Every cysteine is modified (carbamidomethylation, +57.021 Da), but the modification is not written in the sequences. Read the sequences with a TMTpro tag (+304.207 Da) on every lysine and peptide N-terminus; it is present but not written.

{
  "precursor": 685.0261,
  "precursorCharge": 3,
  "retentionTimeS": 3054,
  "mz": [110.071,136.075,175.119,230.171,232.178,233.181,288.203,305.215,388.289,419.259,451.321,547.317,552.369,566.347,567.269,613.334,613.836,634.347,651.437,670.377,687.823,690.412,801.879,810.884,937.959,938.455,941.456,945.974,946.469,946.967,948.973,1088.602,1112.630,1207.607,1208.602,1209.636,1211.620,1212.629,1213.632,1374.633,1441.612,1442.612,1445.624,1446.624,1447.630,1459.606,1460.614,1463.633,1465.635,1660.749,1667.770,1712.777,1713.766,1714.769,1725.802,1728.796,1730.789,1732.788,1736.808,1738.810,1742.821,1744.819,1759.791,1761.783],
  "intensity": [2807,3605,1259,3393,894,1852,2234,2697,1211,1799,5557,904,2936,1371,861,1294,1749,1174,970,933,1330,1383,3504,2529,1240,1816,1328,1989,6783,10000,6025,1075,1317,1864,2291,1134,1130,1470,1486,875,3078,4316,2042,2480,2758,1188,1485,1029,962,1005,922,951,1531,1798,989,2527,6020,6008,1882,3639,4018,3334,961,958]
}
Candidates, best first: unknown

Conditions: The biological source of the sample is Homo sapiens. Experimental condition: material: cells. The enzyme used for digestion was trypsin. Fragmented using HCD.